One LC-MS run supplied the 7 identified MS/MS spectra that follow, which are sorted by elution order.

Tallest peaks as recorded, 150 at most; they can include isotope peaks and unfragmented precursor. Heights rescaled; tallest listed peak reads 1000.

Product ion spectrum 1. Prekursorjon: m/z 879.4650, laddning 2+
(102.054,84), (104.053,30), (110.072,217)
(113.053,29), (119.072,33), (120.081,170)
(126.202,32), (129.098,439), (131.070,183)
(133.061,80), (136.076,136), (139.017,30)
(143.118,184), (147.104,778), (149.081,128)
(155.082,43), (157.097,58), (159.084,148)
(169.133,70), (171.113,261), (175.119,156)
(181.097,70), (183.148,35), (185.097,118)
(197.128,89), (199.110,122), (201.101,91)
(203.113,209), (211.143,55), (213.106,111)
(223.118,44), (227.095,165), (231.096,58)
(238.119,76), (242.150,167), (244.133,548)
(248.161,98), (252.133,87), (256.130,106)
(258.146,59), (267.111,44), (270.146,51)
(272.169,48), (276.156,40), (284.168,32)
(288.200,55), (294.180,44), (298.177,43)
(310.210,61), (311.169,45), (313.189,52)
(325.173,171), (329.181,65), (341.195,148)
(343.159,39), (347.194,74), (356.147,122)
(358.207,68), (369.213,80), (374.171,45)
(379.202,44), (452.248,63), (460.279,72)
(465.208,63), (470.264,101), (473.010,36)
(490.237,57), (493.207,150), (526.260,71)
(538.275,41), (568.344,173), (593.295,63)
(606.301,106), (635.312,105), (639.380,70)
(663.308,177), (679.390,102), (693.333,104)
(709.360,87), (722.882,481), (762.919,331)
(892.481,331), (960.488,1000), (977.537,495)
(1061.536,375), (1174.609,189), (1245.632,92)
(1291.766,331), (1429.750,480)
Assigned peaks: imm Y 136.076, a2 143.118, b2 171.113, y1 175.119, int(ASP-H2O) 238.119, b3 242.150, int(ASP) 256.130, int(VAS) 258.146, int(TPV) 298.177, b4-H2O 311.169, b4 329.181, int(ASPS) 343.159, int(LASP) 369.213, int(PVASP) 452.248, int(PSALT) 470.264, y5 606.301, y6 693.333, y9 960.488, y10 1061.536, y11 1174.609, y14 1429.750
Putative IDs:
1. GLASPSALTPVASPYGNR (prob. 0.99)
PTMs: none
Precursor mass error: +2.6 ppm
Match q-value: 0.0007
Protein match: Supervillin (SVIL, A0A8V0XIG3)

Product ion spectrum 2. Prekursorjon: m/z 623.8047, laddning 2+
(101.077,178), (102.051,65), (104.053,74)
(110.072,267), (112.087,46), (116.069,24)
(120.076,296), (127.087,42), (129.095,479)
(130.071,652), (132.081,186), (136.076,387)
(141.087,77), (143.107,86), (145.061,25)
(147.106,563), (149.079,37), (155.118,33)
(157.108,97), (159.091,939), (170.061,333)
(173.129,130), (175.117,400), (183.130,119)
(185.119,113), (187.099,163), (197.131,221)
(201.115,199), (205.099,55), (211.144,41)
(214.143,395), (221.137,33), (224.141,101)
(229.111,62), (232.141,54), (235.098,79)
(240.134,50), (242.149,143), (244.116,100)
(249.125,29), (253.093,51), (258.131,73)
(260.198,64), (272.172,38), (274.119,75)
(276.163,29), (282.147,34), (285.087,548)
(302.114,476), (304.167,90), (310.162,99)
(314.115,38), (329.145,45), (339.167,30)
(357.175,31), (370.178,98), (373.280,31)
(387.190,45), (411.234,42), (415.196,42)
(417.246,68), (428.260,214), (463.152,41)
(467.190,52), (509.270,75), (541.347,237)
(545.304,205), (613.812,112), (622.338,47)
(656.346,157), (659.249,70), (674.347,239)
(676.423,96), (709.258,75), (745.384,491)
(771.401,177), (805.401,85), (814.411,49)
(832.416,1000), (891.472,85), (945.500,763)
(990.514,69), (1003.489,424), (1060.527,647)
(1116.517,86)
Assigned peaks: imm R-NH3 112.087, y1-H2O 157.108, imm W 159.091, y1 175.117, a2 274.119, b2 302.114, int(AEQ) 329.145, int(DLSA) 387.190, b3 415.196, y3 417.246, y4 545.304, y5 674.347, y6 745.384, y7-H2O 814.411, y7 832.416, y8 945.500, y9 1060.527
Putative IDs:
1. WDLSAEQIER (prob. 0.99)
PTMs: none
Precursor mass error: -3.3 ppm
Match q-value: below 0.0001
Protein match: Thimet oligopeptidase (THOP1, A0A8V1AES1)

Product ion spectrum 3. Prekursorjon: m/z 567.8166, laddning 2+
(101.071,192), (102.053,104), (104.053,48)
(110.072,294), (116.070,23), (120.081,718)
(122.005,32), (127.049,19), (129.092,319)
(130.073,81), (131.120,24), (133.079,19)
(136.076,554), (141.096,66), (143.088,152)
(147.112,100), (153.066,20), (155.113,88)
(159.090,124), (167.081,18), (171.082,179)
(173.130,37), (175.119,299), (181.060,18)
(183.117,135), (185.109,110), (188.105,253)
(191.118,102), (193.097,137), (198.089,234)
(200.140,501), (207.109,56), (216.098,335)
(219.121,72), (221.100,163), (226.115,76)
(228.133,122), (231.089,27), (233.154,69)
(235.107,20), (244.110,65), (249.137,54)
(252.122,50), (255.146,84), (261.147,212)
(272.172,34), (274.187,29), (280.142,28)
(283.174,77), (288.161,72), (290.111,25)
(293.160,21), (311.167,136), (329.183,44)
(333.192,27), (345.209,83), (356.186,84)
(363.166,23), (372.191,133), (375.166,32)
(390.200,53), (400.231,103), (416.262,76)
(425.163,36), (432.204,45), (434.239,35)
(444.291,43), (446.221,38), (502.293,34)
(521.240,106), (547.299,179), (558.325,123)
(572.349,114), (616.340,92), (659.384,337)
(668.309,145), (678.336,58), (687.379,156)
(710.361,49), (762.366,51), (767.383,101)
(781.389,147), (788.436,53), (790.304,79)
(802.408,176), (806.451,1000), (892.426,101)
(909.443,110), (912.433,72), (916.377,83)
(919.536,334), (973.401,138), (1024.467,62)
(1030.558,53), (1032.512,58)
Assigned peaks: imm F 120.081, y1 175.119, a2 188.105, b2-H2O 198.089, b2 216.098, b3-H2O 311.167, b3 329.183, int(FTN) 363.166, y4 444.291, y6 659.384, y7-H2O 788.436, y7 806.451, y8 919.536
Putative IDs:
1. NTIFTNVGLR (prob. 0.99)
PTMs: none
Precursor mass error: -0.6 ppm
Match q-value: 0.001
Protein match: Phosphoenolpyruvate carboxykinase [GTP], mitochondrial (PCK2, P21642)
Likely co-fragmented peptide: YGC[Methylthio]GYFGAPR [z=2] - y2 272.172, y4 400.231, y5 547.299, y6 710.361, y7 767.383, y8 916.377, y9 973.401

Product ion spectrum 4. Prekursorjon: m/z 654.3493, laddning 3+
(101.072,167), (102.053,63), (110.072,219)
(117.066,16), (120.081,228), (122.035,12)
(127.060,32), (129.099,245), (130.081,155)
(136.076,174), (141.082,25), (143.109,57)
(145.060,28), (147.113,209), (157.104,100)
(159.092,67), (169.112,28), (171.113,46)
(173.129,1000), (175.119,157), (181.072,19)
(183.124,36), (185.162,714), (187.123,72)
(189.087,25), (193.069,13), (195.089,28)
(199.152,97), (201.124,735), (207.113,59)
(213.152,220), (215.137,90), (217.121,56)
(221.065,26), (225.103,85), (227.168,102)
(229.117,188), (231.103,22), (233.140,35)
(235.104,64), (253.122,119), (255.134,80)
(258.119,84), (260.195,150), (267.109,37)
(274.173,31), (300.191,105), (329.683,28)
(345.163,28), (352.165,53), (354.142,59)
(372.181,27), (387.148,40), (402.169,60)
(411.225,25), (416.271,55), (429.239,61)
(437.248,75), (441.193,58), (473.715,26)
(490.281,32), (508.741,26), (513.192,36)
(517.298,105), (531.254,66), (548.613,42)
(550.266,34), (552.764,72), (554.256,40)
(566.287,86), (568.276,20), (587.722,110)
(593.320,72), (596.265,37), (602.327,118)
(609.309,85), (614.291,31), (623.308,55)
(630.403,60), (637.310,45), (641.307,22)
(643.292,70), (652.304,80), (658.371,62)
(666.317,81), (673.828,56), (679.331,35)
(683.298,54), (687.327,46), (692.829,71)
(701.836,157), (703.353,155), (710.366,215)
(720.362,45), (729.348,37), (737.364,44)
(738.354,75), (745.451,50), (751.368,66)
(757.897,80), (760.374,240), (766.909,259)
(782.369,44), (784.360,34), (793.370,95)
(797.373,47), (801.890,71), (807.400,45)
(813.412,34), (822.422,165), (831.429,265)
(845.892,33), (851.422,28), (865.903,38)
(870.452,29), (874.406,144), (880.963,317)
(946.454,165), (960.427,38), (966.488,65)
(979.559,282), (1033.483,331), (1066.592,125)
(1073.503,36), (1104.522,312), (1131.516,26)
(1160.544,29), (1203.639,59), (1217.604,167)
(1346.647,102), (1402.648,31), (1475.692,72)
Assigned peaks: imm H 110.072, y1 147.113, a2 173.129, b2 201.124, y2 260.195, b3 300.191, int(SEH) 354.142, b4-H2O 411.225, b4 429.239, y9(2+) 490.281, y11-H2O(2+) 593.320, y11(2+) 602.327, b12(2+) 666.317, y13(2+) 710.366, y7 745.451, y14-H2O(2+) 757.897, y14(2+) 766.909, b15(2+) 801.890, y15-H2O(2+) 822.422, y15(2+) 831.429, b16(2+) 851.422, y16(2+) 880.963, y9 979.559, y10 1066.592, y11 1203.639
Putative IDs:
1. SLVELSEHSPHDITGVLK (prob. 0.99)
PTMs: none
Precursor mass error: -0.2 ppm
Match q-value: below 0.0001
Protein match: GEM interacting protein (GMIP, A0A3Q2U6L6)
Likely co-fragmented peptide: LVGSQEELASWGHEYVR [z=3] - y1 175.119, y3 437.248, y5 703.353, y6 760.374, y7 946.454, y8 1033.483, y9 1104.522, y10 1217.604, y11 1346.647, y12 1475.692

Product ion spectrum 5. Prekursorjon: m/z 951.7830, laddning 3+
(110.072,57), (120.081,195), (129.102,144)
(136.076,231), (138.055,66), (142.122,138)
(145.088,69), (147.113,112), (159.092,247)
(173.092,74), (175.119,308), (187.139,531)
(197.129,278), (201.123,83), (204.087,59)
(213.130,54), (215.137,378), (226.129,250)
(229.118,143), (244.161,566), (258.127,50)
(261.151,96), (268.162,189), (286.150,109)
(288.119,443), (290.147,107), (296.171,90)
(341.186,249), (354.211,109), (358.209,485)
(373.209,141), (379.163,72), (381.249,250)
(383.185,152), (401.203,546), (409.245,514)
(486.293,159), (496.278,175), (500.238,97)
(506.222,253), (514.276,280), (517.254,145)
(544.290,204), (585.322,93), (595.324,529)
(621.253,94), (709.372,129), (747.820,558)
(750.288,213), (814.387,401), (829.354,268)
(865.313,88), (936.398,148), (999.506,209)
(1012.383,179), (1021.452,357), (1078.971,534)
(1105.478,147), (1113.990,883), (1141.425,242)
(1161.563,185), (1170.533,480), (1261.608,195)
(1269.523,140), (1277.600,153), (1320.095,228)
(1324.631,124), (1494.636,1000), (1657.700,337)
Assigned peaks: imm F 120.081, imm Y 136.076, int(TA) 173.092, y1 175.119, b2-H2O 197.129, int(DL-CO) 201.123, b2 215.137, int(DL) 229.118, b3-H2O 268.162, int(TAD) 288.119, y2 290.147, int(PQK) 354.211, a4 373.209, b4 401.203, b5-H2O 496.278, y4 506.222, y5 621.253, y12(2+) 747.820, y6 750.288, y13(2+) 829.354, y7 865.313, y15(2+) 936.398, y8 1012.383, y17(2+) 1021.452, y19-NH3(2+) 1105.478, y19(2+) 1113.990, y9 1141.425, y20(2+) 1170.533, y10 1269.523, y23(2+) 1320.095, y12 1494.636, y13 1657.700
Putative IDs:
1. ITADLLANGIDVYPQKEFDEDSEDR (prob. 0.99)
PTMs: none
Precursor mass error: -2.8 ppm
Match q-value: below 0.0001

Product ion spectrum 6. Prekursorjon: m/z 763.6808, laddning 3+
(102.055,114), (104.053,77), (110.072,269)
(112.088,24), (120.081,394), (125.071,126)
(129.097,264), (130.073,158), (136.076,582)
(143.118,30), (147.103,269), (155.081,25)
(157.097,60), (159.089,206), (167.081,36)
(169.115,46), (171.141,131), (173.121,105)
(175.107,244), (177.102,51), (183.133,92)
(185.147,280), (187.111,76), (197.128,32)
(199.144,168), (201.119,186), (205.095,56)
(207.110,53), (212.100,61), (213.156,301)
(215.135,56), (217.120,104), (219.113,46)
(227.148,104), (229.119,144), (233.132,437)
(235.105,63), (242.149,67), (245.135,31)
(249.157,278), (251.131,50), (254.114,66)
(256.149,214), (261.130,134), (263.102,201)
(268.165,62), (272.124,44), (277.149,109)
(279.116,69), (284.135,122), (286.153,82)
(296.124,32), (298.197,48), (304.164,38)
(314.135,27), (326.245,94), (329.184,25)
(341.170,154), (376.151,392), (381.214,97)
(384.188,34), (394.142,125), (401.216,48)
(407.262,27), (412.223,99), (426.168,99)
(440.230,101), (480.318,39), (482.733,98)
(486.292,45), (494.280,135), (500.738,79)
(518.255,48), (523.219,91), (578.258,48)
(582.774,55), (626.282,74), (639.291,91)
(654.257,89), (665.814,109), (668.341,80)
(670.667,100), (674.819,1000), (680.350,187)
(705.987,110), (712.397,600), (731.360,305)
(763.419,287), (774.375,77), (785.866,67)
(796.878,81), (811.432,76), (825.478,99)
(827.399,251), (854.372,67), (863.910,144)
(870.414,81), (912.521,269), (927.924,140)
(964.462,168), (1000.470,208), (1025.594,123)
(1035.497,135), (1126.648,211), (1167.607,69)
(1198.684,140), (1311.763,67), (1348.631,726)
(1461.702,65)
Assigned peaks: imm E 102.055, imm M 104.053, imm H 110.072, imm R-NH3 112.088, imm F 120.081, imm Y 136.076, b3-H2O 254.114, b3 272.124, int(PSE-H2O) 296.124, int(PSE) 314.135, int(PYD) 376.151, int(DFM) 394.142, int(YDF) 426.168, y8(2+) 482.733, y4 494.280, y9(2+) 518.255, int(PYDF) 523.219, y10(2+) 582.774, y11(2+) 626.282, int(PYDFM) 654.257, y12-H2O(2+) 665.814, y12(2+) 674.819, y13(2+) 731.360, y14(2+) 796.878, y7 827.399, y15(2+) 870.414, y16(2+) 927.924, y8 964.462, y17-H2O(2+) 1000.470, y9 1035.497, y12 1348.631, y13 1461.702
Putative IDs:
1. SSPYDFMLPSEAHFADYVGR (prob. 0.99)
PTMs: none
Precursor mass error: -0.1 ppm
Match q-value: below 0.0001
Protein match: Thiosulfate sulfurtransferase (TST, P25324)

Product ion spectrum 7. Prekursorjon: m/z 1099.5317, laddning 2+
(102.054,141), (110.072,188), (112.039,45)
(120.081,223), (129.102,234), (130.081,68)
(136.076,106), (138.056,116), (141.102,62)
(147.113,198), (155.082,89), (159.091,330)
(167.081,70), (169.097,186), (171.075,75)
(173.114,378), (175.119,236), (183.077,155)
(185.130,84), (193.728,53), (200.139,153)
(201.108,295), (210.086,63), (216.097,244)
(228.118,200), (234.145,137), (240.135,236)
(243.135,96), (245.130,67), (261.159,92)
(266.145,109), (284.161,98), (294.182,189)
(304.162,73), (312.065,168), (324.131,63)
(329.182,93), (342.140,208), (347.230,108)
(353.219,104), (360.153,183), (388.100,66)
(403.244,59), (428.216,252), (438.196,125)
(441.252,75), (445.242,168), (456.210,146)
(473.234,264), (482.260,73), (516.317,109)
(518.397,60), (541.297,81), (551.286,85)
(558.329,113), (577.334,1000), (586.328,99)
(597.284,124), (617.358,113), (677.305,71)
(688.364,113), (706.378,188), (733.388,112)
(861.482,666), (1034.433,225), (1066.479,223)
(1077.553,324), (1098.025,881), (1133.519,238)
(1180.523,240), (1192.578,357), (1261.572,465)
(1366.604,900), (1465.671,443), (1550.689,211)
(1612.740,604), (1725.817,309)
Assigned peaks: imm E 102.054, imm F 120.081, y1-H2O 129.102, y1 147.113, imm W 159.091, int(TN) 216.097, int(LF) 261.159, int(PSV) 284.161, y2 294.182, int(TNI) 329.182, b4-H2O 342.140, b4 360.153, a5 445.242, b5-NH3 456.210, b5 473.234, y5 577.334, b6 586.328, y6-H2O 688.364, y6 706.378, b7 733.388, y9 1066.479, y10 1180.523, y11 1366.604, y12 1465.671, y13 1612.740, y14 1725.817
Putative IDs:
1. GSTNILFVWNDMNEPSVFK (prob. 0.99)
PTMs: none
Precursor mass error: -1.2 ppm
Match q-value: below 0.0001
Protein match: Glucosidase alpha, neutral C (GANC, A0A8V0Z9N2)

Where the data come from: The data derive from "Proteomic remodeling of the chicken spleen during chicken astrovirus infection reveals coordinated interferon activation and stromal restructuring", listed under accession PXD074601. The sample was sourced from Gallus gallus. The study asks how chicken astrovirus infection, linked to white chick syndrome, changes the spleen proteome. Twenty-one-day-old specific-pathogen-free White Leghorn chickens were orally infected with the virus or given PBS, and spleens taken 4 days later were compared by label-free quantitative proteomics and integrated with earlier RNA-seq data. Experimental condition: strain: specific-pathogen-free White Leghorn; material: spleen; time: 4 days post-infection. Enzyme: trypsin. Instrument = Q Exactive.